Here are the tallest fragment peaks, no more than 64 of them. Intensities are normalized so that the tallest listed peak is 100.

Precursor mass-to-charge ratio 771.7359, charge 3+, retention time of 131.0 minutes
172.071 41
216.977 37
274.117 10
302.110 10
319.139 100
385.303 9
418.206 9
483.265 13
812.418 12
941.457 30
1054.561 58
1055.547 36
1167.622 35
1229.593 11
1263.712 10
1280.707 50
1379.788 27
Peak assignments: 483.265 y4 | 812.418 y7 +SLE | 941.457 y8 +E | 1054.561 y9 +L | 1167.622 y10 +I | 1280.707 y11 +L | 1379.788 y12 +V | 172.071 b2 +NG | 319.139 b3 +F | 418.206 b4 +V | 1263.712 y11-NH3 | 302.110 b3-NH3
Best match: NGFVMGEGAAVLILESLEHAQK
ID confidence: 0.90
Formula: C102H165N27O32S
Calculated mass: 2312.1835 Da
Mass error: +1.0 ppm
Matched intensity: 79%
Protein's organism: Streptococcus mutans
Measured neutral mass: 2312.186 Da
Stretches of unproven order: N1-G2, M5-A10, S16-E18, H19-K22

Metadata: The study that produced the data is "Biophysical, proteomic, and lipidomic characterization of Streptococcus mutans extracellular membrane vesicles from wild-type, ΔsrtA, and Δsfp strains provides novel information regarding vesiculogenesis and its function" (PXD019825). The sample under study is from Streptococcus mutans serotype C. Conditions of this sample: material: cytoplasmic membrane; medium: Terleckyj defined medium; genotype: sfp deletion. The sample was digested using trypsin. The measurements were made on Q Exactive HF.